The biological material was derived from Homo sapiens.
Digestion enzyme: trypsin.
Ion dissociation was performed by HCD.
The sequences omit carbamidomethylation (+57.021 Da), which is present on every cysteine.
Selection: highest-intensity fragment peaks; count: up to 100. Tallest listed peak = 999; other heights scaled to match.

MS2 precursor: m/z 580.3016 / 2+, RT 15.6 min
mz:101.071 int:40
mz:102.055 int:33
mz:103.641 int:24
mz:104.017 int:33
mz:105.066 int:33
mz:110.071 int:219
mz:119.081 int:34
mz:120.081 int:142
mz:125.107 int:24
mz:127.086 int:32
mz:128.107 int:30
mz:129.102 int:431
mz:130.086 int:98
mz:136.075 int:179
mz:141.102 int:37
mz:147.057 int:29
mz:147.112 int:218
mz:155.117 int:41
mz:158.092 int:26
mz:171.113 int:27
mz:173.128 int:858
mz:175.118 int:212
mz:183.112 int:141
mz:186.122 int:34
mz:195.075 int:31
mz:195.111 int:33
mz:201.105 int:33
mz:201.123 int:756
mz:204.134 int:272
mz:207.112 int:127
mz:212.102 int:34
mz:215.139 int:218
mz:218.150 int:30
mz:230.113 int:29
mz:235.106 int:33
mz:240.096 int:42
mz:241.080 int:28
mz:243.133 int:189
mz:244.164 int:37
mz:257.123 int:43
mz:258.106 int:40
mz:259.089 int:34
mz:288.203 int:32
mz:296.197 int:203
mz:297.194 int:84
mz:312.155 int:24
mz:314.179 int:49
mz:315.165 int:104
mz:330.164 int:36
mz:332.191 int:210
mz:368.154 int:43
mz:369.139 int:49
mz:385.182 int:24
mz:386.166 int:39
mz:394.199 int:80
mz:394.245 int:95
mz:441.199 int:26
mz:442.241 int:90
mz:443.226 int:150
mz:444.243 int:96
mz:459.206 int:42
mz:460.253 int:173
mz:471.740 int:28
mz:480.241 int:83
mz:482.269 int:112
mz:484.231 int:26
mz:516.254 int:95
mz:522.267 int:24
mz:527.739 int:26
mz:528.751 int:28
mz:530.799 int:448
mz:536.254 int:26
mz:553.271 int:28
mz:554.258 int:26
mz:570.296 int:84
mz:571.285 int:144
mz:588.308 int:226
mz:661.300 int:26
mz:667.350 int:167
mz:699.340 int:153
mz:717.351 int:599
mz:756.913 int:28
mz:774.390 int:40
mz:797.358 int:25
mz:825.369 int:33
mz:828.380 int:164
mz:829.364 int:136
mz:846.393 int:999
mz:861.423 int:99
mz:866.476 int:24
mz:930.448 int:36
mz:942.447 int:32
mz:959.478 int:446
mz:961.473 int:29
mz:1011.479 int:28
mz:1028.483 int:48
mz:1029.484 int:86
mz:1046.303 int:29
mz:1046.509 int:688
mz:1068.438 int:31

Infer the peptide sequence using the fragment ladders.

The precursor is at m/z 580.3016, its charge is 2+, and its neutral mass is 1158.589 Da.

Reading the y ions from the C-terminus, with water plus a proton (19.018) as the start:
y1 147.112: +128.094 = K
y2 204.134: +57.022 = G
y3 332.191: +128.057 = Q
y4 460.253: +128.062 = Q
y5 588.308: +128.055 = Q
y6 717.351: +129.043 = E
y7 846.393: +129.042 = E
y8 959.478: +113.085 = L/I
y9 1046.509: +87.031 = S
From the last y ion to the intact peptide (MH+): 113.09 = L/I

The match is ISIEEQQQGK (calculated mass 1158.588 Da). The mass differences alone cannot distinguish L from I.

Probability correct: 99%
Peak assignments: 147.112 [y1], 204.134 [y2], 332.191 [y3], 460.253 [y4], 588.308 [y5], 717.351 [y6], 846.393 [y7], 959.478 [y8], 480.241 [y8^2+], 1046.509 [y9], 201.123 [b2], 129.102 [y1-18], 130.086 [y1-17], 186.122 [y2-18], 314.179 [y3-18], 315.165 [y3-17], 442.241 [y4-18], 443.226 [y4-17], 699.340 [y6-18], 828.380 [y7-18], 829.364 [y7-17], 942.447 [y8-17], 1029.484 [y9-17], 183.112 [b2-18], 296.197 [b3-18], 173.128 [a2], 215.139 [IE-28 internal], 230.113 [EQ-28 internal], 240.096 [EQ-18 internal], 241.080 [EE-18 internal], 243.133 [IE internal], 257.123 [QQ internal], 258.106 [EQ internal], 259.089 [EE internal], 312.155 [SIE-18 internal], 330.164 [SIE internal], 368.154 [EQQ-18 internal], 385.182 [QQQ internal], 386.166 [EQQ internal], 459.206 [SIEE internal], 101.071 [imm(Q)], 102.055 [imm(E)]